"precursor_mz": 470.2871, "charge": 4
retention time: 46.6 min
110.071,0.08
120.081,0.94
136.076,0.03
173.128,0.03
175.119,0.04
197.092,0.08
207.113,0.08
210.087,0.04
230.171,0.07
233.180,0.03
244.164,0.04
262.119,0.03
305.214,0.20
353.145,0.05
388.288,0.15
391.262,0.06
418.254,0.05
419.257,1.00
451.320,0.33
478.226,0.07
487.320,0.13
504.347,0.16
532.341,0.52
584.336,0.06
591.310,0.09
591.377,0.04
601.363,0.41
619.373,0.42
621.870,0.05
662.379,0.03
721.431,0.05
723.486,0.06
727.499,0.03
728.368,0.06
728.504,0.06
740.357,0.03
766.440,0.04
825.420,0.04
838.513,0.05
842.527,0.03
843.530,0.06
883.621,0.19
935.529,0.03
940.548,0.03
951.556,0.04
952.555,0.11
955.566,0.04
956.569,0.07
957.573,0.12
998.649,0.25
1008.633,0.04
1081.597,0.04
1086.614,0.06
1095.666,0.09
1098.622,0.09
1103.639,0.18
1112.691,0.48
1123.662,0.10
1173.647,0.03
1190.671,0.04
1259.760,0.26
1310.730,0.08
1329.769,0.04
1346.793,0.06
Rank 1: [TMTpro]-NISFNDK[TMTpro]K[TMTpro] [confident]
Modifications: a TMTpro tag on the N-terminus, a TMTpro tag on K7 and a TMTpro tag on K8
Precursor error: +0.0 ppm
Share of listed intensity explained: 68%
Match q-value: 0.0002
Measured neutral mass: 1877.119 Da
Order not shown by the fragments: none
Peak annotations: 120.081 = imm(F), 262.119 = int FN, 305.214 = cleaved tag, 391.262 = a1, 419.257 = b1, 451.320 = y1, 504.347 = a2, 532.341 = b2, 591.377 = a3, 601.363 = b3-H2O, 619.373 = b3, 621.870 = y5-NH3++, 662.379 = int NDK[TMTpro], 721.431 = y7-H2O++, 766.440 = b4, 883.621 = y2, 998.649 = y3, 1095.666 = y4-NH3, 1112.691 = y4, 1259.760 = y5, 1329.769 = y6-NH3, 1346.793 = y6

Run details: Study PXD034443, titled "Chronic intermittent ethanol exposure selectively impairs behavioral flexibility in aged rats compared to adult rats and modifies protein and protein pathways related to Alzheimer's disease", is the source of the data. The analysed material came from Rattus norvegicus. The sample: material: hippocampus; time: young adult (8 weeks old at start); tmt mix: ethanol gavage and water gavage rats; fraction: 14. Enzymatic digestion was performed using trypsin. The instrument was Q Exactive HF.